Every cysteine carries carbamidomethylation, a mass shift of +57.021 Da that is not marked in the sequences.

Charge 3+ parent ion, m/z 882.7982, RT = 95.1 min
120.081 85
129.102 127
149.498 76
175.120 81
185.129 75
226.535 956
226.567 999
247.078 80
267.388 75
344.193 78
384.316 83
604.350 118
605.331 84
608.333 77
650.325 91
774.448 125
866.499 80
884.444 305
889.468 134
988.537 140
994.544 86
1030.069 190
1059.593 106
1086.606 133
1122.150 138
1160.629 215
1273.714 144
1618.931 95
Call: MDGTALAQEIASGKITAVDAVTAVASR (fairly high, 90%)
Calculated mass: 2645.3694 Da
Mass error: +1.3 ppm
Explained intensity: 25%
Bonds covered: 9 of 26
Observed mass: 2645.373 Da
Order not shown by the fragments: M1-D2, G3-K14, A20-V21, T22-S26
Fragment matches: y12 at 1160.629, y13 at 1273.714, y10 at 988.537, y9 at 889.468, y8 at 774.448, y6 at 604.350, y11 at 1059.593, y1 at 175.120, b2 at 247.078, int. ASGK at 344.193

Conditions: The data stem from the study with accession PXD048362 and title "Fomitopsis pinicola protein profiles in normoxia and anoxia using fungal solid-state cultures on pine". The origin of the sample is Fomitopsis pinicola. The digesting enzyme was trypsin. Instrument for these spectra: Orbitrap Exploris 480.